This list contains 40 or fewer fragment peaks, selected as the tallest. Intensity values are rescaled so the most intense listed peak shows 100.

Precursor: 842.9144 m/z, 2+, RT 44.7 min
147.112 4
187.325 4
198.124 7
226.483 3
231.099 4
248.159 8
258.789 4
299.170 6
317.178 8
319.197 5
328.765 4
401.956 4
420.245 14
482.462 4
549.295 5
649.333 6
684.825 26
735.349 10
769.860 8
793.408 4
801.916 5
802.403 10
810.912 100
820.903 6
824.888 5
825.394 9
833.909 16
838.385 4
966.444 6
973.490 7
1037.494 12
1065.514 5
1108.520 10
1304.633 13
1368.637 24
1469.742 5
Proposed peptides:
* KSTPYAAQM(+15.99)AAETATK: 99%
Modifications: oxidation on M9
Formula: C71H117N19O26S
Calculated monoisotopic mass: 1683.8138 Da
Matched intensity: 77%
Backbone bonds with an ion: 12 of 15
Observed mass: 1683.814 Da
Residues whose order the peaks leave open: K1-S2, P4-Y5, M9-A10
Labelled peaks: y1 +K = 147.112, y2 +T = 248.159, y3 +A = 319.197, y4 +T = 420.245, y5 +E = 549.295, y8 +M(+15.99)AA = 838.385, y9 +Q = 966.444, y10 +A = 1037.494, y11 +A = 1108.520, y13 +PY = 1368.637, y13 2+ = 684.825, y14 2+ +T = 735.349, b3 +KST = 317.178, b10 = 1065.514, b15 2+ = 769.860, y10-CH4SO = 973.490, b2-H2O = 198.124, b3-H2O = 299.170, precursor-CH4SO 2+ = 810.912, precursor-H2O 2+ = 833.909, internal ET = 231.099

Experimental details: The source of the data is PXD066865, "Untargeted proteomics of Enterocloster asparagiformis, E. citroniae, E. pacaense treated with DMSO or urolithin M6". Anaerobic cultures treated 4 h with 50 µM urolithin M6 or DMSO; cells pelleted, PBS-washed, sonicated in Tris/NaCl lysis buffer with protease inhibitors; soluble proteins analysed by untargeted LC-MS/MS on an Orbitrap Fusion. Protein cleavage by trypsin. The measurements were made on Orbitrap Fusion.